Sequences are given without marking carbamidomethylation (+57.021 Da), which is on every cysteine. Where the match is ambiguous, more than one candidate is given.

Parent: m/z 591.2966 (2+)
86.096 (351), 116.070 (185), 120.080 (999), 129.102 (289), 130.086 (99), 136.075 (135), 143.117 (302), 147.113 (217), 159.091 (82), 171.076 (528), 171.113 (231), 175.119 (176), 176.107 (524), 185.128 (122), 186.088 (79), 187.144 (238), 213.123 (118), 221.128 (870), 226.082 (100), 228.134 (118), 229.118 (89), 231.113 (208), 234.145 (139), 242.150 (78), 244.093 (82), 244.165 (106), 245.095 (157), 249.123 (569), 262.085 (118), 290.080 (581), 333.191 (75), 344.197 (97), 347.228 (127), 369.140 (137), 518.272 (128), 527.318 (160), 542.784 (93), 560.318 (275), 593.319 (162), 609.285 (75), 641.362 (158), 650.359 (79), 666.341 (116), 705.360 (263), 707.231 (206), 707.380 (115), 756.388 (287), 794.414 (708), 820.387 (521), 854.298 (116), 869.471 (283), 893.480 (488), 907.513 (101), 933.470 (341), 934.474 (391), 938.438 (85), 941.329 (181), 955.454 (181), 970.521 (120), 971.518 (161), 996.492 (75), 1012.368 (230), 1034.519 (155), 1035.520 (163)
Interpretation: FTIDNPM[Oxidation]LSK [99%]
Chemical formula: C52H84N12O17S | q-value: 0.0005 | From protein: ATP synthase subunit delta (atpH, A0A2D3L419) | Protein positions: 46-55 | Neutral mass: 1180.579 Da
Marked peaks:
86.096 → imm(L/I)
120.080 → imm(F)
129.102 → y1-H2O
130.086 → y1-NH3
147.113 → y1
221.128 → a2
231.113 → b2-H2O
234.145 → y2
249.123 → b2
344.197 → b3-H2O
347.228 → y3
527.318 → y5-CH4SO
641.362 → y6-CH4SO
705.360 → y6
756.388 → y7-CH4SO
820.387 → y7
869.471 → y8-CH4SO
933.470 → y8
934.474 → y8 M+1
970.521 → y9-CH4SO
1034.519 → y9
1035.520 → y9 M+1

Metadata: The sample is from Prevotella intermedia ATCC 25611 = DSM 20706. Recorded for this sample: strain: ATCC 25611. Digestion: trypsin. Acquisition instrument: Orbitrap Fusion Lumos.